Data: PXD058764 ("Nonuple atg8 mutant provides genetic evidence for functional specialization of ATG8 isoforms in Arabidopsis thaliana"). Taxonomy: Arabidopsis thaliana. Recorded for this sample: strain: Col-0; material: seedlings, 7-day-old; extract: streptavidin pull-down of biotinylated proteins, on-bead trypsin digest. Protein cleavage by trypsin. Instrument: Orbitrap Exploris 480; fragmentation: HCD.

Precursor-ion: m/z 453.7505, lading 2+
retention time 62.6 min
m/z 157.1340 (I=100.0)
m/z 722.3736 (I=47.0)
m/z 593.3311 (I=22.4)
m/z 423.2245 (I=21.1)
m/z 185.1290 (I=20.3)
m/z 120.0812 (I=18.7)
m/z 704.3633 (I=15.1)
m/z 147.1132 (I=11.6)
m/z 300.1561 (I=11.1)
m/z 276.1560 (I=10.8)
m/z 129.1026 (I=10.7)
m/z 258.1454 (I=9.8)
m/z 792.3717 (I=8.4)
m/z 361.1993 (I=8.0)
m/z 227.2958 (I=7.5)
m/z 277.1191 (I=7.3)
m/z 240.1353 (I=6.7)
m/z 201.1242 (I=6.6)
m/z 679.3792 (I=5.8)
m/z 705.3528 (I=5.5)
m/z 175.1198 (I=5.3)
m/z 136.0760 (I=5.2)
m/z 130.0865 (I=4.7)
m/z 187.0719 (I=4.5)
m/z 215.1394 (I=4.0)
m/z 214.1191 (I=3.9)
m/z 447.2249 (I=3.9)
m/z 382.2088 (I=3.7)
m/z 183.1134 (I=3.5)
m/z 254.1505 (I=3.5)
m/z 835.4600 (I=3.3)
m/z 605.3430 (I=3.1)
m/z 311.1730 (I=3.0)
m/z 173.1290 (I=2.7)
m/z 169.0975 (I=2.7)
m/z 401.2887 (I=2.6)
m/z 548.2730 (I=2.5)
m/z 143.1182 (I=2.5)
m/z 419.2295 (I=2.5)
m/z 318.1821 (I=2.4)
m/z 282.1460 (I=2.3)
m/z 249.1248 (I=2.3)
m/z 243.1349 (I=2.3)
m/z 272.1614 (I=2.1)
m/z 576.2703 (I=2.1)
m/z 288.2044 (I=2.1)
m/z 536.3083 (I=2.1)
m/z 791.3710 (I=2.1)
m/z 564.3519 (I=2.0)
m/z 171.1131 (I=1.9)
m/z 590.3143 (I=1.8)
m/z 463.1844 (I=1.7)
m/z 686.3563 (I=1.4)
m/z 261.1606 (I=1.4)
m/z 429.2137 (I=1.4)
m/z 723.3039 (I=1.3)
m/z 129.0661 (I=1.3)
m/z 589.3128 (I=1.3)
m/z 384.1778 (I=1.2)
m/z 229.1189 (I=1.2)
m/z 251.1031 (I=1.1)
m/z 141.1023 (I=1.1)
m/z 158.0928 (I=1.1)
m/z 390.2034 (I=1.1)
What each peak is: 120.0812 = F immonium, 129.1026 = y1-H2O, 130.0865 = y1-NH3, 143.1182 = internal GI-CO, 147.1132 = y1, 157.1340 = a2, 171.1131 = internal GI, 185.1290 = b2, 187.0719 = internal EG, 215.1394 = internal IE-CO, 243.1349 = internal IE, 249.1248 = internal FE-CO, 258.1454 = y2-H2O, 261.1606 = internal IF, 276.1560 = y2, 277.1191 = internal FE, 282.1460 = internal IEG-H2O, 300.1561 = internal IEG, 318.1821 = internal GIF, 390.2034 = internal IFE, 423.2245 = y3, 447.2249 = internal EGIF, 536.3083 = y4, 593.3311 = y5, 704.3633 = y6-H2O, 705.3528 = y6-NH3, 722.3736 = y6, 835.4600 = y7
Candidate peptides:
* AIEGIFEK, 0.99
Modified residues: none
Monoisotopic mass: 905.4858 Da
Precursor error: +0.7 ppm
Bonds covered: 7 of 7
Precursor neutral mass: 905.486 Da